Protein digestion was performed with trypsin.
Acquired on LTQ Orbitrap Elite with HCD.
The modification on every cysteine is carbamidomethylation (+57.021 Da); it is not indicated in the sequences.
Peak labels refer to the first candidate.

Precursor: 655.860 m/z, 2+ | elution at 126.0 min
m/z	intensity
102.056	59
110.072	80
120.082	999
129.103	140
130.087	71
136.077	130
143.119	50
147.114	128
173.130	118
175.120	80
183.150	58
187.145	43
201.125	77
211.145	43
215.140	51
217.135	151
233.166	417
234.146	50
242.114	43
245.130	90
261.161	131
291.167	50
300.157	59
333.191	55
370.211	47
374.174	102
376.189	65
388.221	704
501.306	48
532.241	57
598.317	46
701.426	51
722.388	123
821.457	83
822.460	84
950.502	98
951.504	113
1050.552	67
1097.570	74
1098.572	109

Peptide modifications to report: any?
Negative.

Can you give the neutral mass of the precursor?
Multiplying (m/z − 1.00728) by 2 gives a neutral mass of 1309.705 Da.

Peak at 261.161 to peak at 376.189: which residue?
Subtraction gives 115.028, which matches the residue mass of aspartate (D) (115.027).

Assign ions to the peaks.
F immonium: 120.08
y(1)-H2O+: 129.10
y(1)-NH3+: 130.09
y(1)+: 147.11
internal SL-CO: 173.13
internal SL: 201.13
a(2)+: 233.17
y(2)+: 234.15
internal PGS: 242.11
b(2)+: 261.16
y(3)+: 291.17
y(4)-H2O+: 370.21
b(3)+: 376.19
y(4)+: 388.22
y(5)+: 501.31
y(7)+: 701.43
y(10)+: 1050.55

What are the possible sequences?
1. FLDSFSLIPGSK: 0.99
Probably mixed in: IPFEVFIEGTR (2+, m/z 654.36): y(1)+ 175.12, b(2)+ 211.15, y(3)+ 333.19, y(6)+ 722.39, y(7)+ 821.46, y(8)+ 950.50, y(9)+ 1097.57